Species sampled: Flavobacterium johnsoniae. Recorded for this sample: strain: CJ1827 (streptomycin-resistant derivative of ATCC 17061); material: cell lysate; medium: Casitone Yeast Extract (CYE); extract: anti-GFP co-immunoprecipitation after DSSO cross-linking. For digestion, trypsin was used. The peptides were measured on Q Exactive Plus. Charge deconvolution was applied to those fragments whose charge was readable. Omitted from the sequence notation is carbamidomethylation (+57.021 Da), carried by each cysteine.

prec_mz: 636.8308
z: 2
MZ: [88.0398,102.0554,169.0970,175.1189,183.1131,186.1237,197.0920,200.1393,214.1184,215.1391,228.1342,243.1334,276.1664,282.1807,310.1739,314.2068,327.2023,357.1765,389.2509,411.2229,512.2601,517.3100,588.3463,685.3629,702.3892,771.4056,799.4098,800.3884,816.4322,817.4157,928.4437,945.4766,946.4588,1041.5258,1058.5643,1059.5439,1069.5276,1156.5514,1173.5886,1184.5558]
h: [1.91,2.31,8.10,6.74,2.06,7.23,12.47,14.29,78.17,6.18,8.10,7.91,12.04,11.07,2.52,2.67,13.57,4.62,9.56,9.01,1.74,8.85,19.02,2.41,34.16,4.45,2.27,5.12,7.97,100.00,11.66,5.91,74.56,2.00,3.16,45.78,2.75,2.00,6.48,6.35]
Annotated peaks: {"175.1189": "y_1 +R", "276.1664": "y_2 +T", "389.2509": "y_3 +I", "517.3100": "y_4 +Q", "588.3463": "y_5 +A", "702.3892": "y_6 +N", "817.4157": "y_7 +N[+0.9840]", "946.4588": "y_8 +E", "1059.5439": "y_9 +L", "1173.5886": "y_10 +N", "214.1184": "b_2 +VN", "327.2023": "b_3 +L", "685.3629": "y_6-NH3", "799.4098": "y_7-H2O", "800.3884": "y_7-NH3", "928.4437": "y_8-H2O", "1041.5258": "y_9-H2O", "1156.5514": "y_10-NH3", "197.0920": "b_2-NH3", "310.1739": "b_3-NH3", "186.1237": "a_2", "200.1393": "int NL-CO", "215.1391": "int IT", "228.1342": "int NL", "243.1334": "int LE", "357.1765": "int NLE", "102.0554": "Imm-E"}
Top hit: VNLEN[+0.9840]NAQITR 99%
Molecular formula: C52H89N17O20
Calculated mass: 1271.6470 Da
Precursor error: +0.1 ppm
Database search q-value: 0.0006
Taxon: Flavobacterium johnsoniae
Precursor neutral mass: 1271.647 Da